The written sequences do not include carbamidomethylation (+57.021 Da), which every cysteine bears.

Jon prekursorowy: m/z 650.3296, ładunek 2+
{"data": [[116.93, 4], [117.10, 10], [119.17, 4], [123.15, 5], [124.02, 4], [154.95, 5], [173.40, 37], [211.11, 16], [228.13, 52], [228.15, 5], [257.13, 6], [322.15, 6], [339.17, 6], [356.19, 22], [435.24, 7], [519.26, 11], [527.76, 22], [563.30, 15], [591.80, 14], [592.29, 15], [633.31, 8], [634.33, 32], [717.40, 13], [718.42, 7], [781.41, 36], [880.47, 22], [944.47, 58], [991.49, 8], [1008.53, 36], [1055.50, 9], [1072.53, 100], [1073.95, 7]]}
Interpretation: VQQYFAQLM[Oxidation]R
Reliability: near certain
Mods: oxidation on M9; Theoretical neutral mass: 1298.6441 Da; Share of listed intensity explained: 72%; Bond coverage: 7 of 9; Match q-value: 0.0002; From protein: Branched-chain-amino-acid aminotransferase (ilvE1, A0A0D8FYM5); Location: 263-272; Species: Ferrimicrobium acidiphilum; Measured neutral mass: 1298.645 Da; Residues whose order the peaks leave open: V1-Q2, M9-R10
Fragment matches: 211.11 = b2-NH3+; 228.13 = b2+; 257.13 = internal QQ; 322.15 = y2+; 339.17 = b3-NH3+; 356.19 = b3+; 435.24 = y3+; 519.26 = b4+; 563.30 = y4+; 634.33 = y5+; 781.41 = y6+; 880.47 = y7-CH4SO+; 944.47 = y7+; 1008.53 = y8-CH4SO+; 1055.50 = y8-NH3+; 1072.53 = y8+

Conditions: Sample: Ferrimicrobium acidiphilum DSM 19497. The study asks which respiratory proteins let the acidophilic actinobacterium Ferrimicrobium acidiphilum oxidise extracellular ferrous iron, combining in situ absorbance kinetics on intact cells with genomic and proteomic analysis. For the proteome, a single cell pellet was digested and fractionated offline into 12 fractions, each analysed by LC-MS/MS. Experimental condition: run type: fraction series; strain: DSM 19497; material: cells; fraction: basic reverse phase fraction 03. Proteins were cut into peptides with trypsin. Acquisition details: instrument Orbitrap Fusion, fragmentation HCD.